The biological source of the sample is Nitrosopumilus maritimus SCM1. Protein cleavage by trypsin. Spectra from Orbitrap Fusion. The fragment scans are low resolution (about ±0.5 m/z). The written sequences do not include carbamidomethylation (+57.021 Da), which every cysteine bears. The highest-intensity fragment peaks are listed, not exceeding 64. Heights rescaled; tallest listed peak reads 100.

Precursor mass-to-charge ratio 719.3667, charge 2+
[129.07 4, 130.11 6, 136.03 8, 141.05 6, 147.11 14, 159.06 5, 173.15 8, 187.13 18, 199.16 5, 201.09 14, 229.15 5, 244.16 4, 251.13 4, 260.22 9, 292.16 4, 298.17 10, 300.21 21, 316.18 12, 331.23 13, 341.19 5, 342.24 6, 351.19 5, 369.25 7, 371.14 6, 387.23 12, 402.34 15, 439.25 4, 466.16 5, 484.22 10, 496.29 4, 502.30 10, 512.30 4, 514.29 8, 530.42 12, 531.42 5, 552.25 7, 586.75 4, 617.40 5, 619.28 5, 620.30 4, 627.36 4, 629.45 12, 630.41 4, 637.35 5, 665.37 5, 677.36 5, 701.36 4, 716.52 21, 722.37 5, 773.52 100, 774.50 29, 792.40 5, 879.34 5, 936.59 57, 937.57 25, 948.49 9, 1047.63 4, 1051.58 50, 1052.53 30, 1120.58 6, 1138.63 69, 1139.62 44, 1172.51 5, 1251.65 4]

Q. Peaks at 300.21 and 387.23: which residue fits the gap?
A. They sit 87.02 apart, and that matches serine (S) (residue mass 87.03).

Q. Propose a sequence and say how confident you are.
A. ADLSDYGSVQAAIK (almost certain)

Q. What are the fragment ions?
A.
y8: 773.52
y11: 1138.63
y9: 936.59
y10: 1051.58
y11 isotope: 1139.62
y10 isotope: 1052.53
y8 isotope: 774.50
y9 isotope: 937.57
b3: 300.21
y7: 716.52
b2: 187.13
y4: 402.34
y1: 147.11
y3: 331.23
y6: 629.45
b4: 387.23
y5: 530.42
b5-H2O: 484.22
b5: 502.30
y2: 260.22
imm. Y: 136.03
b4-H2O: 369.25
y1-NH3: 130.11
y11-H2O: 1120.58
b8-NH3: 792.40
b6: 665.37
a6: 637.35
a2: 159.06
y5 isotope: 531.42
b7: 722.37
y6 isotope: 630.41
y12: 1251.65
y1-H2O: 129.07
y5-H2O: 512.30

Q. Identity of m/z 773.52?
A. For m/z 773.52, the assignment is y8: the last 8 residues (GSVQAAIK), charge 1+.

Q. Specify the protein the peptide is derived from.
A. GDP-mannose 4,6-dehydratase (gmd, A9A1S9), residues 57 to 70.

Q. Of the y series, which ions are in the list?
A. y1, y2, y3, y4, y5, y6, y7, y8, y9, y10, y11 and y12.

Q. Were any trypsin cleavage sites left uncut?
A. Zero.